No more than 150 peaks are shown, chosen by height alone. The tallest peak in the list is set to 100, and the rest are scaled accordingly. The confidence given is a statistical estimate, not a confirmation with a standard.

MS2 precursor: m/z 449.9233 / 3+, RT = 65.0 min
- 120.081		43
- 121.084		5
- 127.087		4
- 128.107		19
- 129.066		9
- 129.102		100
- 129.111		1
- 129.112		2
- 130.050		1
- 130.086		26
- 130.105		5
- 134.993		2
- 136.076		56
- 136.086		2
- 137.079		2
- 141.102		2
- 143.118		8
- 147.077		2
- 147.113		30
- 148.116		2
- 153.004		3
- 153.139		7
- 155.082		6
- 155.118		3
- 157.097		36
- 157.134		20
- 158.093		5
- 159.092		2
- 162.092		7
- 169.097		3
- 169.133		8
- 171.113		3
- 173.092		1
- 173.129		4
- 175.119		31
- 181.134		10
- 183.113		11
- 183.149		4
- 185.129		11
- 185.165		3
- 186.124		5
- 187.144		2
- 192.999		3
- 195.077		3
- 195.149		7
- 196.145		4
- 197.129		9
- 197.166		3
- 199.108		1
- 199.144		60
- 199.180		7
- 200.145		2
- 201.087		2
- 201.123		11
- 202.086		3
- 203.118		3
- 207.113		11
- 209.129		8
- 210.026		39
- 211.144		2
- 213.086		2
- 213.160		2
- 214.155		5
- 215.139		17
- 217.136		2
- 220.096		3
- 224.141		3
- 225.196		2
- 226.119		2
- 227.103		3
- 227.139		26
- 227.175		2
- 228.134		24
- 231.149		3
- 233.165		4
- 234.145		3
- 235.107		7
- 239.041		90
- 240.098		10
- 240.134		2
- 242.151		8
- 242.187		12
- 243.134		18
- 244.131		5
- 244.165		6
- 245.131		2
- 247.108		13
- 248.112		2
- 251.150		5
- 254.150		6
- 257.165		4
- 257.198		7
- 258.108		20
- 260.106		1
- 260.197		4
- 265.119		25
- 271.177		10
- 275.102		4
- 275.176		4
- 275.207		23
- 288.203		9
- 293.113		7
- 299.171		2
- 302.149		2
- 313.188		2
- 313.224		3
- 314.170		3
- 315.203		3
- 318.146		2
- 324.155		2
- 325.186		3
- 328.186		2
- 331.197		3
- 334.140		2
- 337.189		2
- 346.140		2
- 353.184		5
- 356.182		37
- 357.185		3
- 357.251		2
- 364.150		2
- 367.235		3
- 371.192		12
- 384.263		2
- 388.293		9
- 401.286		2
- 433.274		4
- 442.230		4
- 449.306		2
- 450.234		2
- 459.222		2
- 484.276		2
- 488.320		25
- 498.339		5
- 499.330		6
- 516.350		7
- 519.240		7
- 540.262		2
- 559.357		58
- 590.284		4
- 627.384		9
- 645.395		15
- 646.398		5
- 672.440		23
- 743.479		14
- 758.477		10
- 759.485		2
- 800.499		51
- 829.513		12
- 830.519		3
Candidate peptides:
1) [Acetyl]-ALEYAIEQIKK - 85%
Formula: C62H102N14O19 | Monoisotopic mass: 1346.7446 Da | Mass error: +2.6 ppm | Matched intensity: 34% | Backbone bonds with an ion: 9 of 10 | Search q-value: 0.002 | Protein's organism: Treponema denticola | Measured neutral mass: 1346.748 Da
Fragment matches: 147.113 = y1; 275.207 = y2; 388.293 = y3; 516.350 = y4; 645.395 = y5; 758.477 = y6; 829.513 = y7; 227.139 = b2; 356.182 = b3; 519.240 = b4; 590.284 = b5; 129.102 = y1-H2O; 130.086 = y1-NH3; 257.198 = y2-H2O; 498.339 = y4-H2O; 499.330 = y4-NH3; 627.384 = y5-H2O; 209.129 = b2-H2O; 199.144 = a2; 328.186 = a3; 314.170 = internal AIE; 346.140 = internal EYA-H2O; 353.184 = internal IEQ-H2O; 364.150 = internal EYA; 371.192 = internal IEQ; 442.230 = internal AIEQ; 484.276 = internal IEQI; 136.076 = imm(Y); 137.079 = imm(Y) isotope; 148.116 = y1 isotope; 357.185 = b3 isotope; 646.398 = y5 isotope; 759.485 = y6 isotope; 830.519 = y7 isotope

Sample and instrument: Taxonomy: Treponema denticola ATCC 35405. Conditions of this sample: strain: ATCC 35405. The protease used was trypsin. Fragmentation was carried out by HCD, with Q Exactive as the instrument.